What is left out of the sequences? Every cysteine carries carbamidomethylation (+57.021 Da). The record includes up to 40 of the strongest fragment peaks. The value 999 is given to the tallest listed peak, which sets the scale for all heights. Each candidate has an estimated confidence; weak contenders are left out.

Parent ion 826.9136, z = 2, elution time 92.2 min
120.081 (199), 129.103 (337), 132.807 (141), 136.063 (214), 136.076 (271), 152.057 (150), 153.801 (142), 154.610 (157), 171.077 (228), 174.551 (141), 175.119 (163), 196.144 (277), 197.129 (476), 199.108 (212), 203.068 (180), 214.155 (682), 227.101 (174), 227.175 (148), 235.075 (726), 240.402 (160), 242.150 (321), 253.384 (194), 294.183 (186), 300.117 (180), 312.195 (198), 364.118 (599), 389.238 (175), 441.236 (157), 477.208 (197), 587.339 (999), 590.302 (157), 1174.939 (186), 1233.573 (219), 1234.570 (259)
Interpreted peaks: 587.339 (y5), 235.075 (b2), 364.118 (b3), 129.103 (y1-H2O), 136.076 (imm Y), 171.077 (b2-CH4SO), 312.195 (int. IPT), 477.208 (b4), 294.183 (int. IPT-H2O), 300.117 (b3-CH4SO), 389.238 (y3), 441.236 (int. PTLE)
Match: M(ox)SEIQYGQIPTLEK
Conf.: strong, 90%
Modifications: oxidation on M1 | Molecular formula: C72H117N17O25S | Error: -0.0 ppm | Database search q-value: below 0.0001 | Species: Proteus mirabilis | Precursor neutral mass: 1651.813 Da

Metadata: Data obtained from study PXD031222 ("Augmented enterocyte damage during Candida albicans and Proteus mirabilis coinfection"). Species in the dataset: Candida albicans and Proteus mirabilis HI4320. Cleaved with trypsin. These spectra were measured on Q Exactive HF.